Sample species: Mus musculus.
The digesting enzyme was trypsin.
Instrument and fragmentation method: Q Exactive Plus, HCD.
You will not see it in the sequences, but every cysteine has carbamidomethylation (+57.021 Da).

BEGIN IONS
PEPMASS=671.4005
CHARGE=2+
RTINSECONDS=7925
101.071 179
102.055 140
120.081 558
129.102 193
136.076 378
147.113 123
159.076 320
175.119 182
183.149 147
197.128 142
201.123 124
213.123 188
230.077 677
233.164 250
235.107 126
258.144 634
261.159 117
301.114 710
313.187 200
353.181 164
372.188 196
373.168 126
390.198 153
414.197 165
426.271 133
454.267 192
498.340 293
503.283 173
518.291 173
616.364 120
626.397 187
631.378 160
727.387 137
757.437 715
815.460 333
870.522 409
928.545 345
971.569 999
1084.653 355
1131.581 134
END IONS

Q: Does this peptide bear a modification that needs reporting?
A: The answer is no.

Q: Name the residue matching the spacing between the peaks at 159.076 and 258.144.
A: The two peaks differ by 99.068; this matches valine (V), residue mass 99.068.

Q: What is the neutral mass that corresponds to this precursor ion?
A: Result 1340.786 Da; calc: (m/z − 1.00728) × 2.

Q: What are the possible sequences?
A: {"SAVITIMQPILR": "high"}

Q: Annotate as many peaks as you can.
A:
immonium Q: 101.07
b2: 159.08
y1: 175.12
b3: 258.14
b5-18: 454.27
y4: 498.34
y5: 626.40
y6: 757.44
y7: 870.52
y8: 971.57
y9: 1084.65

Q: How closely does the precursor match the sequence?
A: Calculated m/z: 671.3998; error: +1.1 ppm.

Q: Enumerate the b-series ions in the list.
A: b2 and b3.